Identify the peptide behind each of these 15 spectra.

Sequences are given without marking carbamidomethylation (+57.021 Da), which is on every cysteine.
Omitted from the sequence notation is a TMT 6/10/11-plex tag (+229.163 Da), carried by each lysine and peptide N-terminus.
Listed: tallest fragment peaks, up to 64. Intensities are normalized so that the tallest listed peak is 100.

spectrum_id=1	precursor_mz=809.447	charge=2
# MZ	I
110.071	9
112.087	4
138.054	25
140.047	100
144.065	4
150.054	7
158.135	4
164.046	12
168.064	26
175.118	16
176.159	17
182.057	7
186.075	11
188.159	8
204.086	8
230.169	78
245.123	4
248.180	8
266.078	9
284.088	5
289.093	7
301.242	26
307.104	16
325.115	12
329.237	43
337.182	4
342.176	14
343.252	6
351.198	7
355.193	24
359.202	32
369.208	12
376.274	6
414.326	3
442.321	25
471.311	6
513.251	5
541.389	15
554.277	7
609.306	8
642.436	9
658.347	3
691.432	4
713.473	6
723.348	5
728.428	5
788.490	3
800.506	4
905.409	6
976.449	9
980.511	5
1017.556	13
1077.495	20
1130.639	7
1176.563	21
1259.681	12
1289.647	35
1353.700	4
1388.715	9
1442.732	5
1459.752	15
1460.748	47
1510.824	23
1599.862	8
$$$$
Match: VIVTASCGIEPSR
Certainty: 99%
Protein's organism: Nematostella vectensis
Neutral mass: 1616.879 Da
Peak identities:
imm R-NH3 112.087
y1 175.118
tag ion 230.169
y2-NH3 245.123
a1 301.242
b1 329.237
y3-NH3 342.176
y3 359.202
a2 414.326
b2 442.321
b3 541.389
b4 642.436
y6 658.347
b5 713.473
b6 800.506
y8 905.409
y9 976.449
b8 1017.556
y10 1077.495
b9 1130.639
y11 1176.563
b10 1259.681
y12 1289.647

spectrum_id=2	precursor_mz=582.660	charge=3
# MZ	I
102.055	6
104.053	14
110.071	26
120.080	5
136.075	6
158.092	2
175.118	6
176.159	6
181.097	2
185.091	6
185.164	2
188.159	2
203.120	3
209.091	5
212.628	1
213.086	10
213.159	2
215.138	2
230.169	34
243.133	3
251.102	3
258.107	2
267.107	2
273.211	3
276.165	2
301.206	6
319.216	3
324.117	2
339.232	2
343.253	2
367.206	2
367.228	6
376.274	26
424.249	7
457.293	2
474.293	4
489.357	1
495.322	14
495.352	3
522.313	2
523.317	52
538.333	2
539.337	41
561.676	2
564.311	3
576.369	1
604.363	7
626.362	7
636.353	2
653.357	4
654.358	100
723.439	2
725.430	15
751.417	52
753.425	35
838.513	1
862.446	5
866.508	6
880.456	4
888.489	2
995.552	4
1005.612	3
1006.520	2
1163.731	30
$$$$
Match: HGVMVIEPDYK
Certainty: 99%
Protein's organism: Nematostella vectensis
Neutral mass: 1744.958 Da
Peak identities:
imm E 102.055
imm M 104.053
imm H 110.071
imm Y 136.075
int PD-CO 185.091
int VI-CO 185.164
b2^2 212.628
int PD 213.086
int VI 213.159
int IE-CO 215.138
tag ion 230.169
int IE 243.133
a1 339.232
y4-H2O^2 367.206
b1 367.228
y1 376.274
b2 424.249
a3 495.322
y2-NH3 522.313
b3 523.317
y2 539.337
a4 626.362
y3-H2O 636.353
b4 654.358
a5 725.430
y4 751.417
b5 753.425
a6 838.513
y5-H2O 862.446
b6 866.508
y5 880.456
b7 995.552

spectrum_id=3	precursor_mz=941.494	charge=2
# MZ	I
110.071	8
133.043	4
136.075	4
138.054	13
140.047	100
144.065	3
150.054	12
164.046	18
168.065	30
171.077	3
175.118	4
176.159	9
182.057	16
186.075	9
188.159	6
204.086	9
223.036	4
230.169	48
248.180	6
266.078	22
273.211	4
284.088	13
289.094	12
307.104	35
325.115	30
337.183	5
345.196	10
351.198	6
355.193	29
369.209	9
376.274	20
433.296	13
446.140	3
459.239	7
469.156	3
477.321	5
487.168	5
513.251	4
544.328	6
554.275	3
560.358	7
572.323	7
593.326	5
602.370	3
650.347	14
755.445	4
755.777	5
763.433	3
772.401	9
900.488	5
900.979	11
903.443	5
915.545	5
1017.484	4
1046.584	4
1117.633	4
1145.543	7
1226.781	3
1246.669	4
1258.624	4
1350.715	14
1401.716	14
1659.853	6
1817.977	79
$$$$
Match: DNIEAMNQLM[Oxidation]TK
Certainty: 90%
Protein's organism: Nematostella vectensis
Neutral mass: 1880.973 Da
Peak identities:
tag ion 230.169
b1 345.196
y1 376.274
b2 459.239
y2 477.321
a3 544.328
y3-CH4SO 560.358
b3 572.323
b5 772.401
b6 903.443
y6-CH4SO 915.545
b7 1017.484
y7-CH4SO 1046.584
b8 1145.543
y9-CH4SO 1246.669
b9 1258.624

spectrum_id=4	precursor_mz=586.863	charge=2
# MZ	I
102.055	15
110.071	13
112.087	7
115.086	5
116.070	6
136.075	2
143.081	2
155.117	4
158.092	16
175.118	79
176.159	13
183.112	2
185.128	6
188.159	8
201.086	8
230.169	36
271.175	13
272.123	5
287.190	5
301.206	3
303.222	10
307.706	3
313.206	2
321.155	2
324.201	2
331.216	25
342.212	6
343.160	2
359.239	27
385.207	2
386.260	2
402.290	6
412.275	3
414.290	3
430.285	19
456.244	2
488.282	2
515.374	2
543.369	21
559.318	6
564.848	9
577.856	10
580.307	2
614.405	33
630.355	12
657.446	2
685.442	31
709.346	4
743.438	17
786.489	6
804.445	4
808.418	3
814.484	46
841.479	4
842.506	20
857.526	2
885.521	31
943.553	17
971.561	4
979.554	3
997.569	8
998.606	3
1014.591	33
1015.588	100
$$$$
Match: TVLAAEALR
Certainty: 99%
Protein's organism: Nematostella vectensis
Neutral mass: 1171.711 Da
Peak identities:
imm E 102.055
imm R-NH3 112.087
int AA-CO 115.086
int AA 143.081
y1-NH3 158.092
y1 175.118
int LA 185.128
int AE 201.086
tag ion 230.169
y2-NH3 271.175
int AAE 272.123
a1 303.222
b1 331.216
y3-NH3 342.212
int AAEA 343.160
y3 359.239
int LAAE 385.207
a2 402.290
b2-H2O 412.275
b2 430.285
y4 488.282
a3 515.374
b3 543.369
y5 559.318
precursor-H2O^2 577.856
b4 614.405
y6 630.355
a5 657.446
b5 685.442
y7 743.438
a6 786.489
b6 814.484
y8 842.506
a7 857.526
b7 885.521
b8 998.606

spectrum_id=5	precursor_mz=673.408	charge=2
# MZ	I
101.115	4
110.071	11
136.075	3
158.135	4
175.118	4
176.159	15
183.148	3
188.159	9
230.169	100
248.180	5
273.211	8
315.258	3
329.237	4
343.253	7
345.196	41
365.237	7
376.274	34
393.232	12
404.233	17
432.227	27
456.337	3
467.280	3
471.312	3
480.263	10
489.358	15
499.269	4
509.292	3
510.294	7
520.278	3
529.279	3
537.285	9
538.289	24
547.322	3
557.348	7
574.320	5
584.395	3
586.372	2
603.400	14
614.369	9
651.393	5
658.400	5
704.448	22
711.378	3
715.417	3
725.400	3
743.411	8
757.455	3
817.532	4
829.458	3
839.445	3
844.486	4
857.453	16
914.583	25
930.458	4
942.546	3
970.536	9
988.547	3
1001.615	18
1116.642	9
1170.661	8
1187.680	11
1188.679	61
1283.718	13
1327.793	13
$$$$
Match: DSPITNLK
Certainty: 99%
Protein's organism: Nematostella vectensis
Neutral mass: 1344.801 Da
Peak identities:
tag ion 230.169
b1 345.196
y1 376.274
a2 404.233
b2 432.227
y2 489.358
b3 529.279
y3-NH3 586.372
y3 603.400
y4 704.448
a5 715.417
b5-H2O 725.400
b5 743.411
y5 817.532
a6 829.458
b6-H2O 839.445
b6 857.453
y6 914.583
a7 942.546
b7 970.536
y7 1001.615

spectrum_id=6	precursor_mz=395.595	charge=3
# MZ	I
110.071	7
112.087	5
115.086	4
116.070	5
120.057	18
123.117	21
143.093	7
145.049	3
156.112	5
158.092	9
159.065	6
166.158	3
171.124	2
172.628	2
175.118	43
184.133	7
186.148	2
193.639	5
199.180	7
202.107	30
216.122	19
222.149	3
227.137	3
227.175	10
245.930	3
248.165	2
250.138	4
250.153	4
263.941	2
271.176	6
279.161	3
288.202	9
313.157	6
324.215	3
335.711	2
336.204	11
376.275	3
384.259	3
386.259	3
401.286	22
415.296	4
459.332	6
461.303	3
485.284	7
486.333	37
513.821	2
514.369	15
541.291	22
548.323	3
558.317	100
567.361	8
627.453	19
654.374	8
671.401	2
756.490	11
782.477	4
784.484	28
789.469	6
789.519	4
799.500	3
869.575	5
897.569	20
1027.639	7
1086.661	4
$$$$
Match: RGDILLLR
Certainty: 99%
Protein's organism: Nematostella vectensis
Neutral mass: 1183.763 Da
Peak identities:
imm R-NH3 112.087
y1-NH3 158.092
y1 175.118
b1^2 193.639
int IL-CO 199.180
b2^2 222.149
int IL 227.175
y6^3 248.165
y2-NH3 271.176
y2 288.202
b4^2 336.204
y3-NH3 384.259
y3 401.286
a2 415.296
y4 514.369
b3-NH3 541.291
b3 558.317
y5 627.453
b4-NH3 654.374
b4 671.401
a5 756.490
y7-NH3 782.477
b5 784.484
y7 799.500
a6 869.575
b6 897.569

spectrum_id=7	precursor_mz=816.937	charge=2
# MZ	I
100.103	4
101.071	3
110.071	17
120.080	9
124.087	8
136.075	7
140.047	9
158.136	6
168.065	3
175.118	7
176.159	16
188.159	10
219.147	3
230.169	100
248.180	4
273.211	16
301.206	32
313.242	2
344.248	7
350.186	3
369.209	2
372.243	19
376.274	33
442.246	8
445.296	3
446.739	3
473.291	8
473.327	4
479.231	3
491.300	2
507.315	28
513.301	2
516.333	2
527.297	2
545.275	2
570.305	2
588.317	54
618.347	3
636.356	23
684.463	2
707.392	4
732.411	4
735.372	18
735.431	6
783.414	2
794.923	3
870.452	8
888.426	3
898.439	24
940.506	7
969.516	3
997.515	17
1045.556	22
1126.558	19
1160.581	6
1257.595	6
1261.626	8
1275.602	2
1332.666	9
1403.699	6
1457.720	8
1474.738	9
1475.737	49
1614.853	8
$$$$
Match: AATDFYVEMK
Certainty: 99%
Protein's organism: Nematostella vectensis
Neutral mass: 1631.859 Da
Peak identities:
imm F 120.080
imm Y 136.075
tag ion 230.169
a1 273.211
b1 301.206
a2 344.248
b2 372.243
y1 376.274
a3 445.296
b3 473.291
y2 507.315
b4-H2O 570.305
b4 588.317
y3-H2O 618.347
y3 636.356
y4 735.431
a6 870.452
b6 898.439
a7 969.516
b7 997.515
y6 1045.556
b8 1126.558
y7 1160.581
b9 1257.595
y8 1261.626
y9 1332.666

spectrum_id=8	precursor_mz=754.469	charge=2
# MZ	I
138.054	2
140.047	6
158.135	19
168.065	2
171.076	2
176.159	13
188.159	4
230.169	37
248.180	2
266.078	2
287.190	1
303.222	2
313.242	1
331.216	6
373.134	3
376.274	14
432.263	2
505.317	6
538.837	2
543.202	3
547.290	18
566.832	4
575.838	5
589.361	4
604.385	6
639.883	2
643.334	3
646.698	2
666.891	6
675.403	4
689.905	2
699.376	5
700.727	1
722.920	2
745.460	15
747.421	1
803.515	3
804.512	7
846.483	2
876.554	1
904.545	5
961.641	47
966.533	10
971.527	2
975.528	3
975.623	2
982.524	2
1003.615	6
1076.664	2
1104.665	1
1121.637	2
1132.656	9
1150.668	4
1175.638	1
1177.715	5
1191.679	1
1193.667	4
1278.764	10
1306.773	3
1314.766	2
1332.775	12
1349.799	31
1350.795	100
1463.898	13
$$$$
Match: TTDKVEK
Certainty: 99%
Protein's organism: Nematostella vectensis
Neutral mass: 1506.923 Da
Peak identities:
tag ion 230.169
a1 303.222
b1 331.216
y1 376.274
b2 432.263
y2 505.317
y5^2 538.837
b3 547.290
b6^2 566.832
y6^2 589.361
y3 604.385
precursor-H2O^2 745.460
a4 876.554
b4 904.545
y4 961.641
a5 975.623
b5 1003.615
y5 1076.664
a6 1104.665
b6 1132.656
y6 1177.715

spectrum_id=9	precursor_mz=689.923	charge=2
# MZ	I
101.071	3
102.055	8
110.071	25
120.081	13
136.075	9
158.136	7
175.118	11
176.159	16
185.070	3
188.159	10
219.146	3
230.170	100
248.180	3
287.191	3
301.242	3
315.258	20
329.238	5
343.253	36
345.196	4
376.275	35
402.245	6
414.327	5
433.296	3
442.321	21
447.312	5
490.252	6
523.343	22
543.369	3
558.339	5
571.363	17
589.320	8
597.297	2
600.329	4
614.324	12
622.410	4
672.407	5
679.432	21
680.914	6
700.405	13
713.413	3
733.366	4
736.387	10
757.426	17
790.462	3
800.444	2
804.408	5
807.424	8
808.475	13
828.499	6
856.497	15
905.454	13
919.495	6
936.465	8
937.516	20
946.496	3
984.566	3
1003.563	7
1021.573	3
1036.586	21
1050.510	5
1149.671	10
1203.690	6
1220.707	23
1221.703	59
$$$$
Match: LVEEGVFK
Certainty: 99%
Protein's organism: Nematostella vectensis
Neutral mass: 1377.831 Da
Peak identities:
imm E 102.055
imm F 120.081
tag ion 230.170
a1 315.258
b1 343.253
y1 376.275
a2 414.327
b2 442.321
y2 523.343
a3 543.369
b3 571.363
y3 622.410
a4 672.407
y4 679.432
precursor-H2O^2 680.914
b4 700.405
b5 757.426
y5-H2O 790.462
y5 808.475
a6 828.499
b6 856.497
y6 937.516
b7 1003.563
y7 1036.586

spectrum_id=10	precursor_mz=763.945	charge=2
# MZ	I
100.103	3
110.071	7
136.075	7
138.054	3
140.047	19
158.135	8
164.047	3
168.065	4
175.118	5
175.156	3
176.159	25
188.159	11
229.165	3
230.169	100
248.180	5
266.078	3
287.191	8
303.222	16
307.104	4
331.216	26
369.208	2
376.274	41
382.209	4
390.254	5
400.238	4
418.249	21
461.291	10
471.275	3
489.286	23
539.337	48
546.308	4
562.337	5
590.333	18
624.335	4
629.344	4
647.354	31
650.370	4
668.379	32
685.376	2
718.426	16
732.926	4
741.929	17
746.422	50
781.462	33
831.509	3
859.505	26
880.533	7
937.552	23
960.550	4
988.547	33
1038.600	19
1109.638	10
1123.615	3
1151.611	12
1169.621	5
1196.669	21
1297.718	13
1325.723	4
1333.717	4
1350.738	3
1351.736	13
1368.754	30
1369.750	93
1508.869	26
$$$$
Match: TSATGVIEYK
Certainty: 99%
Protein's organism: Nematostella vectensis
Neutral mass: 1525.875 Da
Peak identities:
imm Y 136.075
tag ion 230.169
a1 303.222
b1 331.216
y1 376.274
a2 390.254
b2-H2O 400.238
b2 418.249
a3 461.291
b3-H2O 471.275
b3 489.286
y2 539.337
a4 562.337
b4 590.333
b5-H2O 629.344
b5 647.354
y3-H2O 650.370
y3 668.379
a6 718.426
b6 746.422
y4 781.462
a7 831.509
b7 859.505
y5 880.533
y6 937.552
a8 960.550
b8 988.547
y7 1038.600
y8 1109.638
a9 1123.615
b9 1151.611
y9 1196.669

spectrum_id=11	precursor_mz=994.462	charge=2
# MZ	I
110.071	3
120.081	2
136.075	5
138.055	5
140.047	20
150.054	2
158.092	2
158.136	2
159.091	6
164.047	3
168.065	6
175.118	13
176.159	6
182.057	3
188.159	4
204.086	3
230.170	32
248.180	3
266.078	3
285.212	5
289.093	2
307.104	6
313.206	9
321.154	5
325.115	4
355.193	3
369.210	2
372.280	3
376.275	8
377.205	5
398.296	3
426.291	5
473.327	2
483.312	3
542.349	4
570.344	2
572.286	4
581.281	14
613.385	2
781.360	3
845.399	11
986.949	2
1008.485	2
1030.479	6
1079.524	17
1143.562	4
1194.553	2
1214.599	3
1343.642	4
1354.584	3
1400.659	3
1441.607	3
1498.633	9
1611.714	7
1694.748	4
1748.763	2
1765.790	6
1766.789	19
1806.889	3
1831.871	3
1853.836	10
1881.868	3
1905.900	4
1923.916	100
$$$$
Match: M[Oxidation]LGSCDANLAEGWYR
Certainty: 99%
Protein's organism: Nematostella vectensis
Neutral mass: 1986.909 Da
Peak identities:
imm Y 136.075
y1-NH3 158.092
imm W 159.091
y1 175.118
tag ion 230.170
y2-NH3 321.154
b1 377.205
b2-CH4SO 426.291
b3-CH4SO 483.312
b4-CH4SO 570.344
y4 581.281
y6 781.360
b6-CH4SO 845.399
y8 1008.485
b8-CH4SO 1030.479
y9 1079.524
b9-CH4SO 1143.562
y10 1194.553
b10-CH4SO 1214.599
b11-CH4SO 1343.642
y11 1354.584
b12-CH4SO 1400.659
y12 1441.607
y13 1498.633
y14 1611.714

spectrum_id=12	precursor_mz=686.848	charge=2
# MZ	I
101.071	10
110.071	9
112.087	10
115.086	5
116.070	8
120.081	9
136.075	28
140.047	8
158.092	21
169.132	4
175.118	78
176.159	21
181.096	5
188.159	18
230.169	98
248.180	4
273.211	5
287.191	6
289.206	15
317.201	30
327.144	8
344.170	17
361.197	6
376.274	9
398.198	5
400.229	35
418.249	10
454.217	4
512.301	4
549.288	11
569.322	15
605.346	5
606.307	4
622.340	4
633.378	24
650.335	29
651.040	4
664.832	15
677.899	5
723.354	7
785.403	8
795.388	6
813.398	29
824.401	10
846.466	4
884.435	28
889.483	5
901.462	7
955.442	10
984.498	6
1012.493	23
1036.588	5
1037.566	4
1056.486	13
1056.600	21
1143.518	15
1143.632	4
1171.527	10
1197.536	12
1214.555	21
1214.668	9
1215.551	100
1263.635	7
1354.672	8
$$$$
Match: STMTYAQWR
Certainty: 99%
Protein's organism: Nematostella vectensis
Neutral mass: 1371.681 Da
Peak identities:
imm Q 101.071
imm R-NH3 112.087
imm Y 136.075
y1-NH3 158.092
y1 175.118
tag ion 230.169
a1 289.206
b1 317.201
y2-NH3 344.170
y2 361.197
b2 418.249
b3 549.288
a4 622.340
b4 650.335
y5 723.354
a5 785.403
b5-H2O 795.388
b5 813.398
y6 824.401
b6 884.435
y7 955.442
a7 984.498
b7 1012.493
y8 1056.486

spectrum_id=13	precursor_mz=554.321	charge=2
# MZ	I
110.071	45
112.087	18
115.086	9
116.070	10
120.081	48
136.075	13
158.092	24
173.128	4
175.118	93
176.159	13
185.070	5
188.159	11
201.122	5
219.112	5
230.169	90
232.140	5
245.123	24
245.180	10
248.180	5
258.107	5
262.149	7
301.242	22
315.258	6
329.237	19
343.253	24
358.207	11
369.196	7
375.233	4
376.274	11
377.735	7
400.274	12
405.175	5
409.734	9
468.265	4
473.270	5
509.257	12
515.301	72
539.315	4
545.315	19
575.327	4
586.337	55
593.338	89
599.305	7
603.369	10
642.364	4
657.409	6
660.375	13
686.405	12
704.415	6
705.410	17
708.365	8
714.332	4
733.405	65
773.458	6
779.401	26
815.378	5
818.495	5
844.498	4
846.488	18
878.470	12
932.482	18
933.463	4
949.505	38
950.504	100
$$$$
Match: VADAFLSR
Certainty: 99%
Protein's organism: Nematostella vectensis
Neutral mass: 1106.627 Da
Peak identities:
imm R-NH3 112.087
imm F 120.081
y1-NH3 158.092
int LS-CO 173.128
y1 175.118
int LS 201.122
int AF 219.112
tag ion 230.169
y2-NH3 245.123
int ADA 258.107
y2 262.149
a1 301.242
b1 329.237
y3-NH3 358.207
y3 375.233
b2 400.274
int ADAF 405.175
b3 515.301
precursor-H2O^2 545.315
y5-H2O 575.327
b4 586.337
y5 593.338
a5 705.410
y6 708.365
b5 733.405
y7 779.401
a6 818.495
b6 846.488

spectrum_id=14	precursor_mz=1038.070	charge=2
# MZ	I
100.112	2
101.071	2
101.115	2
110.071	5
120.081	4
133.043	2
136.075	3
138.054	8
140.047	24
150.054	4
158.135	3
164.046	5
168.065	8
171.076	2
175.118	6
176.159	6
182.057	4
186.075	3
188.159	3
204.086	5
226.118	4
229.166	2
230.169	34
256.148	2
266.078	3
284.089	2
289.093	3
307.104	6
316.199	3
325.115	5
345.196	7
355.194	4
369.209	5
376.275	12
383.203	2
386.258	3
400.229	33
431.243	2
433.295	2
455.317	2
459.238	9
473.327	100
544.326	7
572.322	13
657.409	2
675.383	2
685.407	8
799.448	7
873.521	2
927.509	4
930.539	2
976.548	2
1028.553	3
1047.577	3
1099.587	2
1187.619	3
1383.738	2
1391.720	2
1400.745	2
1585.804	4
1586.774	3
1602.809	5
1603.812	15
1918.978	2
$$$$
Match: DNLLNQTASTLSDPK
Certainty: 99%
Protein's organism: Nematostella vectensis
Neutral mass: 2074.125 Da
Peak identities:
imm Q 101.071
tag ion 230.169
b1 345.196
y1 376.275
a2 431.243
y2-H2O 455.317
b2 459.238
y2 473.327
a3 544.326
b3 572.322
a4 657.409
y4 675.383
b4 685.407
b5 799.448
b6 927.509
y7 976.548
b7 1028.553
y8 1047.577
b8 1099.587
b11-NH3 1383.738
b11 1400.745
b13 1602.809

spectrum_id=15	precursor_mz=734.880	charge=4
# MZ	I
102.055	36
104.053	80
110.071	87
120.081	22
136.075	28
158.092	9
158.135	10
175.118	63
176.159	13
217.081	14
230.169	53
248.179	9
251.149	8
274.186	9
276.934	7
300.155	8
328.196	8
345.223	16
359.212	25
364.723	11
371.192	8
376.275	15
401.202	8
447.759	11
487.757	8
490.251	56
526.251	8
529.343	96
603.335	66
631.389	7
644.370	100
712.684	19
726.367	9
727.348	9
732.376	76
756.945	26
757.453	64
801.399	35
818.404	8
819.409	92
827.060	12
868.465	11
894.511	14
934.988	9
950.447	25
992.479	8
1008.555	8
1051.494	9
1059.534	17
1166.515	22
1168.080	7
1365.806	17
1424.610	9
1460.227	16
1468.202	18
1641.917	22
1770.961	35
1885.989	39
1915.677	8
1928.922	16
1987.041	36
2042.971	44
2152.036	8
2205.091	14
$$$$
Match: EMIESMTDEEFKNHIDALAVR
Certainty: 99%
Protein's organism: Nematostella vectensis
Neutral mass: 2935.491 Da
Peak identities:
imm E 102.055
imm M 104.053
imm H 110.071
imm F 120.081
y1-NH3 158.092
y1 175.118
int ES 217.081
tag ion 230.169
int HI 251.149
y2 274.186
int IDA 300.155
y3-NH3 328.196
y3 345.223
b1 359.212
int DALA 371.192
y8^2 447.759
b2 490.251
y5 529.343
b3 603.335
y6 644.370
b14^3 727.348
b4 732.376
y11^2 756.945
y7 757.453
b5-H2O 801.399
b5 819.409
b17^3 827.060
y8 894.511
y14-NH3^2 934.988
b6 950.447
y9 1008.555
b7 1051.494
y16^2 1059.534
b8 1166.515
y10 1365.806
b10 1424.610
y12 1641.917
y13 1770.961
y14 1885.989
b12 1928.922
y15 1987.041
b13 2042.971
y17 2205.091

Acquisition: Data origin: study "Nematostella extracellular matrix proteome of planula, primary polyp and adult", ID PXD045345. Biological source: Nematostella vectensis. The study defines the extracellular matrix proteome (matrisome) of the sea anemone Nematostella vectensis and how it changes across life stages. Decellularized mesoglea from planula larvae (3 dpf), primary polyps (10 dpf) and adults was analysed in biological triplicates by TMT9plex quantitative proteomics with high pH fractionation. Digested with trypsin. Instrument: Q Exactive.